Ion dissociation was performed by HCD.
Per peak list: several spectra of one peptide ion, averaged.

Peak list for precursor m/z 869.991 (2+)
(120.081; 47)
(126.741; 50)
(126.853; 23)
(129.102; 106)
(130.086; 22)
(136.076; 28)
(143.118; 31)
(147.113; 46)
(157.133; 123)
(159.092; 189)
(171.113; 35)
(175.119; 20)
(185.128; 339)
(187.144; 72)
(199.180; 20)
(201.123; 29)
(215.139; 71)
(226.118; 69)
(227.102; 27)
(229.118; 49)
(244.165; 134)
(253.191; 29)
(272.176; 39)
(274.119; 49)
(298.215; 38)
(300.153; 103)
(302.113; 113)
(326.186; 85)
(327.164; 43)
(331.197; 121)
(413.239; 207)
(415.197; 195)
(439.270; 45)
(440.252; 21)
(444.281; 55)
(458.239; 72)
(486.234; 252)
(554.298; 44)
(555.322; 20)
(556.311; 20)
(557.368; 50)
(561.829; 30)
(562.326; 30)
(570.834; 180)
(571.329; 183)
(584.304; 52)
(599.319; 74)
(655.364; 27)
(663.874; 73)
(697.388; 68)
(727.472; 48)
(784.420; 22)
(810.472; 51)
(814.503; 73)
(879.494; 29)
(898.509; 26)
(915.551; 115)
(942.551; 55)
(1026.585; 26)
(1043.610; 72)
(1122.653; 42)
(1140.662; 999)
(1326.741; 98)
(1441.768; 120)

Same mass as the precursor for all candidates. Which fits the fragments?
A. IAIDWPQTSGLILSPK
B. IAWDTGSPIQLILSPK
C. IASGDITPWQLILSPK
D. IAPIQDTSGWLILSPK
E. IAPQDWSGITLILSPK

Candidate A: IAIDWPQTSGLILSPK. Count the b and y ions that match: 18 for A, 7 for B, 6 for C, 6 for D and 6 for E.

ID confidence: very high, 99%
Matched peaks:
y_1-H2O 129.10
y_1-NH3 130.09
int(GL-CO) 143.12
y_1 147.11
a_2 157.13
W immonium 159.09
int(GL) 171.11
b_2 185.13
int(LS) 201.12
int(PQ) 226.12
int(ID) 229.12
y_2 244.17
int(DW-CO) 274.12
b_3 298.22
int(AID) 300.15
int(DW) 302.11
int(PQT) 327.16
y_3 331.20
b_4 413.24
int(IDW) 415.20
y_4 444.28
int(AIDW) 486.23
y_5 557.37
y_11-H2O 2+ 561.83
y_11-NH3 2+ 562.33
y_11 2+ 570.83
a_5 571.33
int(PQTSGL) 584.30
b_5 599.32
y_12-NH3 2+ 655.36
y_12 2+ 663.87
y_7 727.47
y_8 814.50
y_9 915.55
y_10-NH3 1026.59
y_10 1043.61
y_11-H2O 1122.65
y_11 1140.66
y_12 1326.74
y_13 1441.77